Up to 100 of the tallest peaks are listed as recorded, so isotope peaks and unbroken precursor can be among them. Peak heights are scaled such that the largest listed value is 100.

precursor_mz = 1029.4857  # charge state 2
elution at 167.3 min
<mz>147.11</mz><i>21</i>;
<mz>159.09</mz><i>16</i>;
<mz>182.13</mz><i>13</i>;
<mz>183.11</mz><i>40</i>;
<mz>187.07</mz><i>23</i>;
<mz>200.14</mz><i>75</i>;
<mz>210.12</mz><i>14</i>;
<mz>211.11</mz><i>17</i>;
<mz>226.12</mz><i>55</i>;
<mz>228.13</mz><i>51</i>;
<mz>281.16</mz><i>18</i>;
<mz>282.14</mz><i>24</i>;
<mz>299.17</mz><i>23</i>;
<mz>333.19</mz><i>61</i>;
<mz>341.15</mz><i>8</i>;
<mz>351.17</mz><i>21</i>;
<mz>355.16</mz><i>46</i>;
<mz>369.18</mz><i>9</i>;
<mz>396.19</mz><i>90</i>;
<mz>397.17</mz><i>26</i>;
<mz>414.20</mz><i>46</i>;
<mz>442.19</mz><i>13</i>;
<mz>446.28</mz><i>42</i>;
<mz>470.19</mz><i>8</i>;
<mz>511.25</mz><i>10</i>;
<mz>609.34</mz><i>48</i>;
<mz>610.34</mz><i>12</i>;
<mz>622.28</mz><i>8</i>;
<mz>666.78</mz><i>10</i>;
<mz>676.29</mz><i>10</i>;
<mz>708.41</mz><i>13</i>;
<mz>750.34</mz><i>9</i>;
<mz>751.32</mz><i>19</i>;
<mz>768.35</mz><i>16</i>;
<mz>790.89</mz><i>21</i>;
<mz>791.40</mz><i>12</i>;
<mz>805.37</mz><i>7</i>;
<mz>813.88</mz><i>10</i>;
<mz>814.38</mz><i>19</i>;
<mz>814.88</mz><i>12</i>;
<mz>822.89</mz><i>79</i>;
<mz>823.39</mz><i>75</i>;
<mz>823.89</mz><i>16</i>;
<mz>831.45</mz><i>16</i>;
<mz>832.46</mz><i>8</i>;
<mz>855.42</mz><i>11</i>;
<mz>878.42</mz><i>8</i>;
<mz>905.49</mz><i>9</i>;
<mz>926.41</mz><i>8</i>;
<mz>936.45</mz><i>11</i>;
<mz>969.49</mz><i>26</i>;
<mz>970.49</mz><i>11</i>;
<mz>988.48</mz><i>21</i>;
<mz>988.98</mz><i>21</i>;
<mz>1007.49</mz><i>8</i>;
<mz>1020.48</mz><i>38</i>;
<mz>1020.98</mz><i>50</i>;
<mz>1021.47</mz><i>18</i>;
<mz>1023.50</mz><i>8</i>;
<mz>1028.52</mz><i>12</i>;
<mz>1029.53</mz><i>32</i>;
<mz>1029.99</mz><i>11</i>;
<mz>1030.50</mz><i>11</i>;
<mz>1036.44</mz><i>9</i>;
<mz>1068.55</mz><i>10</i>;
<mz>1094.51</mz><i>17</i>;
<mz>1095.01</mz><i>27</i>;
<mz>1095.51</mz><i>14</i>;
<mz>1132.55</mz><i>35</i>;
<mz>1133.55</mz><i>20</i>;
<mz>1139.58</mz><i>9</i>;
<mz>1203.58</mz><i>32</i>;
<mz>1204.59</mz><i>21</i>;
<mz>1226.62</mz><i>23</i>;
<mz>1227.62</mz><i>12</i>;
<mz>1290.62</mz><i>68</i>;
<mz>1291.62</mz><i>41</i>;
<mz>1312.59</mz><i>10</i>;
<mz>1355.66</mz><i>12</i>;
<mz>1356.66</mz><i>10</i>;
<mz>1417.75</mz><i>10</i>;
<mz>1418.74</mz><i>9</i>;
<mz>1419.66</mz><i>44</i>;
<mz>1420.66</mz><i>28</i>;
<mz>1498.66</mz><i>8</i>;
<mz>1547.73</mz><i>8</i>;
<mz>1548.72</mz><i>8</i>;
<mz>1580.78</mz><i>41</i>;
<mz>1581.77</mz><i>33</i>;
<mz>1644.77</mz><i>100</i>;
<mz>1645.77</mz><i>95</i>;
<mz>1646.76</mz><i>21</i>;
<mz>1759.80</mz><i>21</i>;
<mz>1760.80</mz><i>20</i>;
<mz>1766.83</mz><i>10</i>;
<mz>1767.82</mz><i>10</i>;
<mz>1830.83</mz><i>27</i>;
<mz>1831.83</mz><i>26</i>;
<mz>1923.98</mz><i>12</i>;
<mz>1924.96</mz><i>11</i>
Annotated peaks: 147.11 y(1) +K, 333.19 y(2) +W, 446.28 y(3) +L, 609.34 y(4) +Y, 708.41 y(5) +V, 969.49 y(7) +NM[Oxidation], 1132.55 y(8) +Y, 1203.58 y(9) +A, 1290.62 y(10) +S, 1419.66 y(11) +E, 1547.73 y(12) +Q, 1644.77 y(13) +P, 822.89 y(13)²⁺, 1759.80 y(14) +D, 1830.83 y(15) +A, 228.13 b(2) +QV, 299.17 b(3) +A, 414.20 b(4) +D, 511.25 b(5) +P, 768.35 b(7) +QE, 926.41 b(9) +SA, 905.49 y(7)-CH4SO, 1068.55 y(8)-CH4SO, 1139.58 y(9)-CH4SO, 1226.62 y(10)-CH4SO, 1355.66 y(11)-CH4SO, 1580.78 y(13)-CH4SO, 790.89 y(13)-CH4SO²⁺, 813.88 y(13)-H2O²⁺, 814.38 y(13)-NH3²⁺, 1766.83 y(15)-CH4SO, 210.12 b(2)-H2O, 211.11 b(2)-NH3, 281.16 b(3)-H2O, 282.14 b(3)-NH3, 396.19 b(4)-H2O, 397.17 b(4)-NH3, 622.28 b(6)-NH3, 750.34 b(7)-H2O, 751.32 b(7)-NH3, 200.14 a(2), 1020.48 parent-H2O²⁺, 187.07 int AD, 226.12 int PQ, 341.15 int DPQ, 355.16 int PQE, 442.19 int PQES, 470.19 int DPQE, 676.29 int PQESAY, 159.09 Imm-W, 610.34 y(4) 13C, 791.40 y(13)-CH4SO²⁺ 13C, 814.88 y(13)-NH3²⁺ 13C, 823.39 y(13)²⁺ 13C, 823.89 y(13)²⁺ 13C2, 970.49 y(7) 13C, 1020.98 parent-H2O²⁺ 13C, 1021.47 parent-H2O²⁺ 13C2, 1133.55 y(8) 13C, 1204.59 y(9) 13C, 1227.62 y(10)-CH4SO 13C, 1291.62 y(10) 13C, 1356.66 y(11)-CH4SO 13C, 1420.66 y(11) 13C, 1548.72 y(12) 13C, 1581.77 y(13)-CH4SO 13C, 1645.77 y(13) 13C, 1760.80 y(14) 13C, 1767.82 y(15)-CH4SO 13C, 1831.83 y(15) 13C
Potential peptides:
#1 QVADPQESAYNM[Oxidation]VYLWK 99%
Precursor error: +0.2 ppm; Intensity explained: 82%; Bonds covered: 14 of 16; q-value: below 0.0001; Measured neutral mass: 2056.957 Da

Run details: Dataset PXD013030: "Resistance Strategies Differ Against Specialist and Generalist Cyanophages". Sample details: organism: Synechococcus; treatment: uninfected. Protease for the digest: trypsin. How were the spectra acquired? On Q Exactive, using HCD.